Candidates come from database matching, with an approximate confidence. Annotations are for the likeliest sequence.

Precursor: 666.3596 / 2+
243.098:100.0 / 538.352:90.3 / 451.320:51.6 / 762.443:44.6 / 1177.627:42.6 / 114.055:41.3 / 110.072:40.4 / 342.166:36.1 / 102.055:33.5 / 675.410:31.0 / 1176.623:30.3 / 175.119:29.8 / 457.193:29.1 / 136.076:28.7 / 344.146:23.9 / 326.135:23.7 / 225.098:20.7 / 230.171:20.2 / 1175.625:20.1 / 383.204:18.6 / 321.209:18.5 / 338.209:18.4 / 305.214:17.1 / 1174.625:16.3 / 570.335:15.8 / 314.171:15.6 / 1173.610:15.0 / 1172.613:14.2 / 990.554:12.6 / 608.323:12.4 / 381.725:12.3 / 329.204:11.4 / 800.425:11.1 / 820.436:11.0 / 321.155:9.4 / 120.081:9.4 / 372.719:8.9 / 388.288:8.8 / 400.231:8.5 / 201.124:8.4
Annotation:
m/z 102.055: imm(E)
m/z 110.072: imm(H)
m/z 114.055: b(1)
m/z 201.124: IS internal
m/z 225.098: SH internal
m/z 243.098: b(2)
m/z 305.214: cleaved tag
m/z 314.171: a(3)
m/z 326.135: EVD-H2O internal
m/z 342.166: b(3)
m/z 344.146: EVD internal
m/z 372.719: y(4)-H2O²⁺
m/z 381.725: y(4)²⁺
m/z 451.320: y(1)
m/z 457.193: b(4)
m/z 538.352: y(2)
m/z 675.410: y(3)
m/z 762.443: y(4)
m/z 990.554: y(6)
Likeliest peptide: [Acetyl]-AEVDISHSK[TMTpro] - very strong
Modified residues: acetylation on the N-terminus and a TMTpro tag on K9
Precursor error: -0.5 ppm
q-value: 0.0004
Residues whose order the peaks leave open: none

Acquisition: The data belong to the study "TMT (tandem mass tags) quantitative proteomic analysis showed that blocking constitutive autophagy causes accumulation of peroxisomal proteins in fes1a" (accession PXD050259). Derived from Arabidopsis thaliana. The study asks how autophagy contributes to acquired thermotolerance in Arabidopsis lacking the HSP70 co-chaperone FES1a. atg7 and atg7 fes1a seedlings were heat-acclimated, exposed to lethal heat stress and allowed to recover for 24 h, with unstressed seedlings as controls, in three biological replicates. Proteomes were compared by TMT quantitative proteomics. Proteolysis was carried out with trypsin. MS instrument: Q Exactive HF | fragmentation: HCD.